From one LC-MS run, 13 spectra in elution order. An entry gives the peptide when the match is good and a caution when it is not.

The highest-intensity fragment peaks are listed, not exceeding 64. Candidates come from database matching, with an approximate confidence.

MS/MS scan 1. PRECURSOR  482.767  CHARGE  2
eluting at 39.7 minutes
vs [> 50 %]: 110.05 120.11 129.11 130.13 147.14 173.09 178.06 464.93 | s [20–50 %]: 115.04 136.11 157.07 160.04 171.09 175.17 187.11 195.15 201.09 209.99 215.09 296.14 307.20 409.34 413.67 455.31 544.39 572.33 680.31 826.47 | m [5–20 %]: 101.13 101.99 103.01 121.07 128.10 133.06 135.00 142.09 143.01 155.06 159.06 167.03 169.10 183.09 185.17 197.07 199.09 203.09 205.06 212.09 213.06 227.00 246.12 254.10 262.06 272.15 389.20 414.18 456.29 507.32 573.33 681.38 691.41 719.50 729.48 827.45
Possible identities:
- HGTLYFVK, 99%
PTMs: none; Termini: one end was not made by the enzyme; Order not shown by the fragments: H1-G2
Identified fragments: 120.11 is imm. F, 129.11 is y1-18, 130.13 is y1-17, 136.11 is imm. Y, 147.14 is y1, 195.15 is b2, 246.12 is y2, 296.14 is b3, 409.34 is b4, 572.33 is b5, 573.33 is b5+i, 719.50 is b6

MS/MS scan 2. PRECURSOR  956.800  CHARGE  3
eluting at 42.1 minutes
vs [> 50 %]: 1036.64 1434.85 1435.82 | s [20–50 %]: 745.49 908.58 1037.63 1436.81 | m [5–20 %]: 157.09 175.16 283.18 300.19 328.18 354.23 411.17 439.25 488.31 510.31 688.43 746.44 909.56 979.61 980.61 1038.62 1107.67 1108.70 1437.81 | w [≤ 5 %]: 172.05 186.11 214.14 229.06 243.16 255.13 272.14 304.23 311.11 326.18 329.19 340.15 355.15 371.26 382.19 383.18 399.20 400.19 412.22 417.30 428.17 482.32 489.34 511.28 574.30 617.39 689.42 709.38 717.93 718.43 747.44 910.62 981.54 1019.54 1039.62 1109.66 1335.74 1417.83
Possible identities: not identified

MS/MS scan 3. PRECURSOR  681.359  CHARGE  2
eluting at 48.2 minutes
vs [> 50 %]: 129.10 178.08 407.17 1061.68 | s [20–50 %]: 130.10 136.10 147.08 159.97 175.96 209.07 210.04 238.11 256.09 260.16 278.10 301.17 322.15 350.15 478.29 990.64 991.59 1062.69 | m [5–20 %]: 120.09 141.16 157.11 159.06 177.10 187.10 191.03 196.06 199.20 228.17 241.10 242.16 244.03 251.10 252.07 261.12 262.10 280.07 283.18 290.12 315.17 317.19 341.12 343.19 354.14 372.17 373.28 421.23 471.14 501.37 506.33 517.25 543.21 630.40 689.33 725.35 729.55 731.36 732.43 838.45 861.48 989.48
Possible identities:
- D[+57.0215]KATC[+57.0215]VEQILK, 30%
- DK[+57.0215]ATC[+57.0215]VEQILK, 25%
- [+57.0215]-DKATC[+57.0215]VEQILK, 20%
Localization is not certain.
Identified fragments, taking the likeliest candidate: 129.10 is y1-18, 147.08 is y1, 242.16 is y2-18, 260.16 is y2, 283.18 is b2-18, 301.17 is b2, 354.14 is b3-18, 372.17 is b3, 501.37 is y4, 630.40 is y5, 729.55 is y6, 861.48 is b7, 989.48 is b8, 990.64 is y8, 991.59 is y8+i, 1061.68 is y9, 1062.69 is y9+i

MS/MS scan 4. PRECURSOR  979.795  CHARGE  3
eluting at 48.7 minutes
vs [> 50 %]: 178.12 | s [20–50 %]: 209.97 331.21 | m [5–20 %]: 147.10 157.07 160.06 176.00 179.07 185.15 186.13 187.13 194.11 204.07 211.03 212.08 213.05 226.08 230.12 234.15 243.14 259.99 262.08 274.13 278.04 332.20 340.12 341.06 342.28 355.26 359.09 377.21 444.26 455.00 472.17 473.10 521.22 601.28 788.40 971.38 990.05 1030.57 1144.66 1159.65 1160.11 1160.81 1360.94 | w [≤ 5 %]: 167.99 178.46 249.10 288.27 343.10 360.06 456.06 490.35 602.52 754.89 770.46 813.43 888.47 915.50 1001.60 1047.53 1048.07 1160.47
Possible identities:
- QTFLEPQNSVSSEETDDNKQNTLPSK as its M+1 isotope, 35%
- QTFLEPQN[+0.9840]SVSSEETDDNKQNTLPSK, 30%
- QTFLEPQNSVSSEETDDNKQN[+0.9840]TLPSK, 10%
- QTFLEPQNSVSSEETDDN[+0.9840]KQNTLPSK, 10%
Identified fragments, taking the likeliest candidate: 147.10 is y1, 212.08 is b2-18, 230.12 is b2, 234.15 is y2, 331.21 is y3, 359.09 is b3-18, 360.06 is b3-18+i, 377.21 is b3, 444.26 is y4, 472.17 is b4-18, 490.35 is b4, 601.28 is b5-18, 770.46 is y7-17, 915.50 is y8, 990.05 is y18(2+), 1159.65 is y21(2+)

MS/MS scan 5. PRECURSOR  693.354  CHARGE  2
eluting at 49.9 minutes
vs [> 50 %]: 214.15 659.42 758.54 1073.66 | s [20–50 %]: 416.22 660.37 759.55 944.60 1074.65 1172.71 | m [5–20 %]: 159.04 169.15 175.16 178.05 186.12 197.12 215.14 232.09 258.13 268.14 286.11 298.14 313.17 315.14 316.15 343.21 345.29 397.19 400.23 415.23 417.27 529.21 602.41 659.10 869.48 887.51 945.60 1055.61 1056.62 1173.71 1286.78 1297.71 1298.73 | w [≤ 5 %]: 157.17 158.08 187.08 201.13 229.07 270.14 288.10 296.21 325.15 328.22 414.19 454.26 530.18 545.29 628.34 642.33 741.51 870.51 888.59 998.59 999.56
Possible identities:
- VNVE[+57.0215]EVGGEALGR, 70%
Identified fragments: 157.17 is y1-18, 158.08 is y1-17, 175.16 is y1, 186.12 is a2, 197.12 is b2-17, 214.15 is b2, 232.09 is y2, 296.21 is b3-17, 313.17 is b3, 328.22 is y3-17, 345.29 is y3, 416.22 is y4, 417.27 is y4+i, 545.29 is y5, 602.41 is y6, 628.34 is b5, 642.33 is y7-17, 659.42 is y7, 660.37 is y7+i, 741.51 is y8-17, 758.54 is y8, 759.55 is y8+i, 869.48 is y9-18, 887.51 is y9, 888.59 is y9+i, 1055.61 is y10-18, 1073.66 is y10, 1074.65 is y10+i, 1172.71 is y11, 1173.71 is y11+i, 1286.78 is y12

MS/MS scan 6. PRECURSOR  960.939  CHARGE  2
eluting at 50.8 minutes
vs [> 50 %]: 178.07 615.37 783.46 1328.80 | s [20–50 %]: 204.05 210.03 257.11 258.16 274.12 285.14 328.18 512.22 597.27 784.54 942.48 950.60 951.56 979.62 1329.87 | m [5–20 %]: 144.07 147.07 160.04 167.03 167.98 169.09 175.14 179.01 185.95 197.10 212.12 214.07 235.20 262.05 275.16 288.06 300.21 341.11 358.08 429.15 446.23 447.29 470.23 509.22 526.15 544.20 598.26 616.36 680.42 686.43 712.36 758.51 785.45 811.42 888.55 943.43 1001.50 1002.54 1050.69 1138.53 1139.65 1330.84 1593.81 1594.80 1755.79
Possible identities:
- [+43.0058]-FHPDTDDAPVPAPAGDQK, 80%
Identified fragments: 147.07 is y1, 257.11 is y2-18, 258.16 is y2-17, 300.21 is a2, 328.18 is b2, 447.29 is y4, 512.22 is a4, 597.27 is y6-18, 598.26 is y6-18+i, 615.37 is y6, 616.36 is y6+i, 686.43 is y7, 783.46 is y8, 784.54 is y8+i, 942.48 is b8, 943.43 is b8+i, 979.62 is y10, 1050.69 is y11, 1138.53 is b10, 1593.81 is y16, 1594.80 is y16+i

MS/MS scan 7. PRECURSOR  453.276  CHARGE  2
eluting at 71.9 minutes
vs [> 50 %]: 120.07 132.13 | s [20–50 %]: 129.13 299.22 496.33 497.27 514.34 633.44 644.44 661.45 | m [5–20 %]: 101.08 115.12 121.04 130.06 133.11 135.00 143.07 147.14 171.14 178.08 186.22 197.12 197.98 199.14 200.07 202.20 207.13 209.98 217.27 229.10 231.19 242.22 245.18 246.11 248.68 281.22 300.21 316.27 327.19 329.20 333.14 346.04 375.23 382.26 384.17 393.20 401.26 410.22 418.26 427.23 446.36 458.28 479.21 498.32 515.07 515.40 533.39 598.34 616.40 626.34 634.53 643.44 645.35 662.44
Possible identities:
- KGIQSFLL, 99%
PTMs: none; Termini: one end was not made by the enzyme; Order not shown by the fragments: K1-G2
Identified fragments: 101.08 is a1, 120.07 is imm. F, 132.13 is y1, 186.22 is b2, 245.18 is y2, 281.22 is b3-18, 299.22 is b3, 410.22 is b4-17, 427.23 is b4, 479.21 is y4, 496.33 is b5-18, 514.34 is b5, 643.44 is b6-18, 661.45 is b6, 662.44 is b6+i

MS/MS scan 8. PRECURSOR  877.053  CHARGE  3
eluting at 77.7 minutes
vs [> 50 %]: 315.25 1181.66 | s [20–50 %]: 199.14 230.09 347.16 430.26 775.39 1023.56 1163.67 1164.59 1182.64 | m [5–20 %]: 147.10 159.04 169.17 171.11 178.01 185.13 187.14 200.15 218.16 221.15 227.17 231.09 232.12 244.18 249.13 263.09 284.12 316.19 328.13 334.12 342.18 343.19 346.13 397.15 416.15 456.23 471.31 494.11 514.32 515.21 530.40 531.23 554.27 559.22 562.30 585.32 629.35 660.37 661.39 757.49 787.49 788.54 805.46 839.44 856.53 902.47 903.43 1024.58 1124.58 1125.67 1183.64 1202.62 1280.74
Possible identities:
- LLN[+0.9840]NWDVC[+57.0215]ADM[+15.9949]VGTFTDTEDPAK, 80%
- LLNN[+0.9840]WDVC[+57.0215]ADM[+15.9949]VGTFTDTEDPAK, 20%
Localization is not certain.
Identified fragments, taking the likeliest candidate: 147.10 is y1, 159.04 is imm. W, 199.14 is a2, 218.16 is y2, 227.17 is b2, 315.25 is y3, 342.18 is b3, 430.26 is y4, 456.23 is b4, 559.22 is y5, 660.37 is y6, 661.39 is y6+i, 757.49 is b6, 775.39 is y7, 839.44 is b7-17, 856.53 is b7, 1023.56 is y9, 1024.58 is y9+i, 1124.58 is y10, 1125.67 is y10+i, 1181.66 is y11, 1182.64 is y11+i, 1280.74 is y12

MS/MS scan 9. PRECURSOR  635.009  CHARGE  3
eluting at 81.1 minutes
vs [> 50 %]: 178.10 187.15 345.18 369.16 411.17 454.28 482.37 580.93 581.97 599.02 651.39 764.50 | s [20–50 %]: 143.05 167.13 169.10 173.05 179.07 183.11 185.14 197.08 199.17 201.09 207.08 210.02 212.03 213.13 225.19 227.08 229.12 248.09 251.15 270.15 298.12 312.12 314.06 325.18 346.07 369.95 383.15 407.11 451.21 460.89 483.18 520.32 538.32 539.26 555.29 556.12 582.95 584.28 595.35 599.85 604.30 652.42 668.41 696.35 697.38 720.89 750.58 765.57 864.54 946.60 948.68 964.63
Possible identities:
- LLSHSLLVTLAC[+57.0215]HLPND, 99%
PTMs: carbamidomethylation on C12; Termini: one end was not made by the enzyme; Order not shown by the fragments: L1-H4, V8-T9, L10-C12, H13-L14, N16-D17
Identified fragments: 199.17 is a2, 248.09 is y2, 298.12 is y5(2+), 345.18 is y3, 451.21 is b4, 520.32 is b5-18 or b14(3+), 538.32 is b5, 595.35 is y5, 651.39 is b6, 652.42 is b6+i, 764.50 is b7, 765.57 is b7+i, 964.63 is b9

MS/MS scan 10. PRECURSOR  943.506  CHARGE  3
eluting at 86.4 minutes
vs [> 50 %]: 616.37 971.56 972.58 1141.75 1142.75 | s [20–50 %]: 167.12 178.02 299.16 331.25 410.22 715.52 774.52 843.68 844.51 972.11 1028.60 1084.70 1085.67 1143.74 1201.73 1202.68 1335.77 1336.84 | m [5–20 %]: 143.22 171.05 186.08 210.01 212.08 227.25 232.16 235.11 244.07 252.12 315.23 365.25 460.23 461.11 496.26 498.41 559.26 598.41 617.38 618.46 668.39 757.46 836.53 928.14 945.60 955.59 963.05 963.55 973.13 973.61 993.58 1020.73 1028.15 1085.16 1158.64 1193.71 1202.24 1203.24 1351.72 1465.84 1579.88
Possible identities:
- KGIQSFLLSIYNEH[+57.0215]GIQQVGVEVGR, 75%
Identified fragments: 186.08 is b2, 232.16 is y2, 299.16 is b3, 331.25 is y3, 410.22 is b4-17, 460.23 is y4, 496.26 is b5-18, 559.26 is y5, 598.41 is y6-18, 616.37 is y6, 617.38 is y6+i, 668.39 is y12(2+), 715.52 is y7, 757.46 is b7-17 or b20(3+), 774.52 is b7, 928.14 is y16(2+), 971.56 is y9, 993.58 is b17(2+), 1028.15 is y18(2+), 1084.70 is y10, 1141.75 is y11, 1142.75 is y11+i, 1201.73 is y21(2+), 1335.77 is y12

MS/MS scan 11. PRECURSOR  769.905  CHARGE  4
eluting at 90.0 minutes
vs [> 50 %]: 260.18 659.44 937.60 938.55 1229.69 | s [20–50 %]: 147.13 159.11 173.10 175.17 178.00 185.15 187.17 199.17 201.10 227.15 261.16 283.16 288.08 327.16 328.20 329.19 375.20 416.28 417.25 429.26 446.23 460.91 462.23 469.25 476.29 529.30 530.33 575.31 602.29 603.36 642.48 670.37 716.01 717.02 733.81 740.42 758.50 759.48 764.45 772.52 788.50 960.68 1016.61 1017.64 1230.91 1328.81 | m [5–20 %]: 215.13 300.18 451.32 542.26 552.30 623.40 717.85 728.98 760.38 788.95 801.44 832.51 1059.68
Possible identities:
- [+43.0058]-MLSAEEKASVLSLFAKVNVEEVGGEALGR, 85%
PTMs: carbamylation on the N-terminus; Order not shown by the fragments: M1-L2, E6-K7, A8-F14, N18-V19, G24-E25, A26-R29
Identified fragments: 147.13 is a1, 175.17 is y1 or b1, 260.18 is a2, 288.08 is b2, 375.20 is b3, 416.28 is y4, 446.23 is b4, 575.31 is b5, 602.29 is y6, 603.36 is y6+i, 642.48 is y7-17, 659.44 is y7, 728.98 is y14(2+), 740.42 is y8-18, 758.50 is y8, 764.45 is y15(2+), 832.51 is b7, 1016.61 is y10, 1017.64 is y10+i, 1229.69 is y12, 1328.81 is y13

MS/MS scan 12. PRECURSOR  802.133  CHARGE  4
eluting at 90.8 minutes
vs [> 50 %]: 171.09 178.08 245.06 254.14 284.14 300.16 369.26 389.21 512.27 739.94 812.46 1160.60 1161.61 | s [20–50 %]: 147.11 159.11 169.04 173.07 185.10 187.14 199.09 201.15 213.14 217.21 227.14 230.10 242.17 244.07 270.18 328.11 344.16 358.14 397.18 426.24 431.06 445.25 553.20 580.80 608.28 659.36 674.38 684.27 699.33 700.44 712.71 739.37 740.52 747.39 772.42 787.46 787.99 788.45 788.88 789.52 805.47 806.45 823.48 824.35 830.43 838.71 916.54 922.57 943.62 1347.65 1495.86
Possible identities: no reliable match

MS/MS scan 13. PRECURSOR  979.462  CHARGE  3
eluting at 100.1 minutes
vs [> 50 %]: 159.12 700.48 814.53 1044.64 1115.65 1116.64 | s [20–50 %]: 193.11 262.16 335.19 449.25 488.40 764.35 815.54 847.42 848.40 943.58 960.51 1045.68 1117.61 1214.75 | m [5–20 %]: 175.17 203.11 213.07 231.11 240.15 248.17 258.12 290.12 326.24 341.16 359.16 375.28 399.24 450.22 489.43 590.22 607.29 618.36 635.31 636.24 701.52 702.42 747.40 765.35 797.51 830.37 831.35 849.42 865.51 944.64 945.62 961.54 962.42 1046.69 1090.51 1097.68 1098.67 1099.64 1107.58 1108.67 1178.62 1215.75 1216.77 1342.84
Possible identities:
- [+57.0215]-YNNWETIEAWTEQVATENPDLISR, 55%
Identified fragments: 159.12 is imm. W, 175.17 is y1, 193.11 is a1, 262.16 is y2, 335.19 is b2, 375.28 is y3, 449.25 is b3, 450.22 is b3+i, 488.40 is y4, 489.43 is y4+i, 607.29 is a4, 618.36 is b4-17, 635.31 is b4, 700.48 is y6, 701.52 is y6+i, 747.40 is b5-17, 764.35 is b5, 765.35 is b5+i, 797.51 is y7-17, 814.53 is y7, 815.54 is y7+i, 847.42 is b6-18, 865.51 is b6, 943.58 is y8, 944.64 is y8+i, 960.51 is b7-18, 961.54 is b7-18+i, 1044.64 is y9, 1045.68 is y9+i, 1090.51 is b8-17, 1097.68 is y10-18, 1107.58 is b8, 1108.67 is b8+i, 1115.65 is y10, 1116.64 is y10+i, 1178.62 is b9, 1214.75 is y11, 1215.75 is y11+i, 1342.84 is y12

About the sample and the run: The proteins underwent trypsin digestion. Ions fragmented via HCD. Fragments were measured at unit resolution, so match them within 0.5 m/z.